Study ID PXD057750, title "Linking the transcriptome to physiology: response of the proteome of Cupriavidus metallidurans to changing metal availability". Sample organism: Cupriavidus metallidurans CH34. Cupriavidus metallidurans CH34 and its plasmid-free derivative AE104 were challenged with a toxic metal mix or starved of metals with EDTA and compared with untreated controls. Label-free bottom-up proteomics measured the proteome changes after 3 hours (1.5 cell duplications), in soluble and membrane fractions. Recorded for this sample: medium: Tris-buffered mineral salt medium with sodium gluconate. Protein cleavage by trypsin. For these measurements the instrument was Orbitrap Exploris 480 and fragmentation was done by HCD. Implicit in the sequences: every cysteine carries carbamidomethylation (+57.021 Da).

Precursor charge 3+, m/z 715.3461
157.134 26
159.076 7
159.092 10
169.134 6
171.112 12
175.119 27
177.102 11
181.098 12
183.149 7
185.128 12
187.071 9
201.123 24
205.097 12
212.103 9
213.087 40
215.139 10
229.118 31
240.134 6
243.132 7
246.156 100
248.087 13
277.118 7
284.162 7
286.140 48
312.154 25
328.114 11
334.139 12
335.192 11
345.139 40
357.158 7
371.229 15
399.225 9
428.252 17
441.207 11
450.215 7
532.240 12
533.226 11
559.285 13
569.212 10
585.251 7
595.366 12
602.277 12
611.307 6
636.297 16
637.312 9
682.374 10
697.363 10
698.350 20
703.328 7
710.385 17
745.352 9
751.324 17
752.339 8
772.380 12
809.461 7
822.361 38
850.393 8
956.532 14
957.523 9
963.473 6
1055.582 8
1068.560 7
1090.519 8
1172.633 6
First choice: VEGLPDVPTFGEMGLKEPND (highly likely)
Modifications: none; Formula: C94H146N22O33S; Calculated mass: 2143.0143 Da; Intensity explained: 31%; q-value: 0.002; Protein: Extra-cytoplasmic Solute Receptor protein (bug, Q1LR19); Protein's organism: Cupriavidus metallidurans; Measured neutral mass: 2143.016 Da; Peptide ends: one end was not made by the enzyme; Order taken from the database: V1-E2, P5-D6, V7-M13, G14-L15, K16-E17, N19-D20
Explained peaks: a2 = 201.123, b2 = 229.118, y2 = 248.087, b3 = 286.140, int. PDV = 312.154, y3-NH3 = 328.114, int. FGE = 334.139, y3 = 345.139, a4 = 371.229, b4 = 399.225, int. GLKE = 428.252, int. PTFGE = 532.240, y5-NH3 = 585.251, y5 = 602.277, b6 = 611.307, y7 = 772.380